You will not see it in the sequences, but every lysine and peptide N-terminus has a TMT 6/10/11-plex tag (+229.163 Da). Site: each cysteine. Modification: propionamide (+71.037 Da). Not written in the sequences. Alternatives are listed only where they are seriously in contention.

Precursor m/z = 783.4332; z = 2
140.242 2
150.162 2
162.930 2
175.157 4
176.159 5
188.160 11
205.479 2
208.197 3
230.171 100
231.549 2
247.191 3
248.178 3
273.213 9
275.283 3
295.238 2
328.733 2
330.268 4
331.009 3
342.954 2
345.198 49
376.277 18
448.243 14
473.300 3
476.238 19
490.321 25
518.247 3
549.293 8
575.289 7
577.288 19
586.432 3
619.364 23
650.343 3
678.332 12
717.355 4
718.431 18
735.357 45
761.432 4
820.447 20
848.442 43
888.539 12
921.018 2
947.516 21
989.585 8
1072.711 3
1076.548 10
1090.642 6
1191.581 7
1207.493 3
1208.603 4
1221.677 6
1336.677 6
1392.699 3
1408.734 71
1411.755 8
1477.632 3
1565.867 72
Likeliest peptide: DMTTGIVENK
Reliability: high
Modified residues: only the fixed ones | Molecular formula: C61[13C]8H118N14[15N]2O22S | Calculated mass: 1564.8536 Da | Precursor mass error: -1.1 ppm | Explained intensity: 74% | Backbone bonds with an ion: 9 of 9 | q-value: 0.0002 | From protein: Guanine nucleotide-binding protein G(z) subunit alpha (Gnaz, O70443) | Protein positions: 180-189 | Observed mass: 1564.852 Da
Labelled peaks: 230.171 (tag ion); 345.198 (b1); 376.277 (y1); 448.243 (a2); 476.238 (b2); 490.321 (y2); 549.293 (a3); 577.288 (b3); 619.364 (y3); 650.343 (a4); 678.332 (b4); 718.431 (y4); 735.357 (b5); 820.447 (a6); 848.442 (b6); 888.539 (y6); 947.516 (b7); 989.585 (y7); 1076.548 (b8); 1090.642 (y8); 1221.677 (y9); 1565.867 (prec)

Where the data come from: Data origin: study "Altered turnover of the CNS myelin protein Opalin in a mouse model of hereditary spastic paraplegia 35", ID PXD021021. Species sampled: Mus musculus. Sample conditions: material: brain myelin; mixed conditions: wild type and FA2H knockout at 6, 13 and 17 months. Protease for the digest: trypsin. Instrument for these spectra: LTQ Orbitrap Velos. Charge deconvolution was applied to those fragments whose charge was readable.